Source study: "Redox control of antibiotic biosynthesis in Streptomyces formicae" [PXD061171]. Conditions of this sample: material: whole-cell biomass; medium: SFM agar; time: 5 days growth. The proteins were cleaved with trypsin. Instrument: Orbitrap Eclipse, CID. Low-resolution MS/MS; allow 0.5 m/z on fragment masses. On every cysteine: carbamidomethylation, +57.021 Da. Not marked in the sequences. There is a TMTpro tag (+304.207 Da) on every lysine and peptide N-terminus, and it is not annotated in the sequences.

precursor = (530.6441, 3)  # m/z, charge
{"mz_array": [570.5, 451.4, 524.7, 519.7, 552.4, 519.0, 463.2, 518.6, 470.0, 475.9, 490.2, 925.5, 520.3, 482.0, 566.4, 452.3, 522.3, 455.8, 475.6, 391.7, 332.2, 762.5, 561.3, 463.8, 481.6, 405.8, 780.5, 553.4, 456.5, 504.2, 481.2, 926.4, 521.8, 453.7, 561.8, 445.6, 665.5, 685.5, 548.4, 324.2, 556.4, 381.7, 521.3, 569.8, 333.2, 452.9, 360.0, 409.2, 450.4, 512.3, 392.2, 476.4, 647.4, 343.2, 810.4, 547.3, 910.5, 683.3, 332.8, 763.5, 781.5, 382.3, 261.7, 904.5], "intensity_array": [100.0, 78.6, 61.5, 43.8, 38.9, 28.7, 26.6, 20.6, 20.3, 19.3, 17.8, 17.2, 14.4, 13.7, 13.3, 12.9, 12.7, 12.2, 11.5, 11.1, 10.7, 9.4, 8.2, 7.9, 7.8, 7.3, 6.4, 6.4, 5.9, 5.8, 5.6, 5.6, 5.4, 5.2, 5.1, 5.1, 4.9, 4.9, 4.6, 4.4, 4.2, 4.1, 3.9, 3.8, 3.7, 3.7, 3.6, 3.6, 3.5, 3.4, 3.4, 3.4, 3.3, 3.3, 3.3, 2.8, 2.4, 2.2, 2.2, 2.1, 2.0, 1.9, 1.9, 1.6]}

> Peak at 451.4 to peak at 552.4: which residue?
Observed 101.0, residue mass 101.0, matched to threonine (T).

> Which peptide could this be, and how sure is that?
FNPFDLTK (0.99)

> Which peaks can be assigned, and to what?
451.4	y1
552.4	y2
665.5	y3
780.5	y4
566.4	b2
332.2	b3^2
810.4	b4
405.8	b4^2
925.5	b5
463.2	b5^2
519.7	b6^2
570.5	b7^2
647.4	y3-18
762.5	y4-18
548.4	b2-18
524.7	parent-18^3
553.4	y2 M+1
781.5	y4 M+1
926.4	b5 M+1

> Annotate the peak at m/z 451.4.
That peak, m/z 451.4, is y1: the last residue (K), charge 1+.

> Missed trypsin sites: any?
No missed sites.

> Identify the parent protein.
Catalase (CAT, P00432, Bos taurus), residues 294 to 301; it is shared, with other genes numbering 5.

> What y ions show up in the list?
y1, y2, y3 and y4.